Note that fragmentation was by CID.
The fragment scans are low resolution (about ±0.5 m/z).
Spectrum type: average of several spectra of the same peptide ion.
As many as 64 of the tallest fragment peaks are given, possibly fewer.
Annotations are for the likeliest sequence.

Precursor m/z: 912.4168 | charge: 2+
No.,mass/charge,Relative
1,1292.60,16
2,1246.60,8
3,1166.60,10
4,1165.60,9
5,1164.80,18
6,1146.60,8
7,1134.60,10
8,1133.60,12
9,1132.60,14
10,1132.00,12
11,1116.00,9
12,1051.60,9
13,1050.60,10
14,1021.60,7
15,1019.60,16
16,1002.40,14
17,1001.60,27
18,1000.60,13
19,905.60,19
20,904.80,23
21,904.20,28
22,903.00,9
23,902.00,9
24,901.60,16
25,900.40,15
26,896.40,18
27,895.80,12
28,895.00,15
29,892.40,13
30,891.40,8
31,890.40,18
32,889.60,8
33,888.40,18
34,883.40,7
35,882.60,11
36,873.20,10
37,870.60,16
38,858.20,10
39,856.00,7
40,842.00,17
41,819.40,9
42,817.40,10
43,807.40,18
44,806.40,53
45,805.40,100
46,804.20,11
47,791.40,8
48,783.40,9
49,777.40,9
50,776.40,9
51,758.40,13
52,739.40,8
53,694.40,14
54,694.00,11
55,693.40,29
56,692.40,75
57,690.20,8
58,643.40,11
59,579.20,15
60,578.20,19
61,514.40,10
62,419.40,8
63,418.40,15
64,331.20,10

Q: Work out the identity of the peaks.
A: 331.20 = y3; 418.40 = y4; 578.20 = y5; 692.40 = y6; 805.40 = y7; 1164.80 = y10; 1292.60 = y12; 690.20 = y13^2; 791.40 = y15^2; 1019.60 = b10; 1132.60 = b11; 1246.60 = b12; 1146.60 = y10-H2O; 514.40 = b5-H2O; 888.40 = b9-H2O; 1001.60 = b10-H2O; 693.40 = y6+i; 806.40 = y7+i; 889.60 = b9-H2O+i; 1002.40 = b10-H2O+i; 1133.60 = b11+i

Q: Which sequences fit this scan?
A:
#1 ELSDSGADMIINC(+57.02)SGVR | 0.99

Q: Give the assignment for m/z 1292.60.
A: You are looking at y12 at m/z 1292.60, which corresponds to the last 12 residues (GADMIINCSGVR), charge 1+.

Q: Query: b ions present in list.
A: b10, b11 and b12.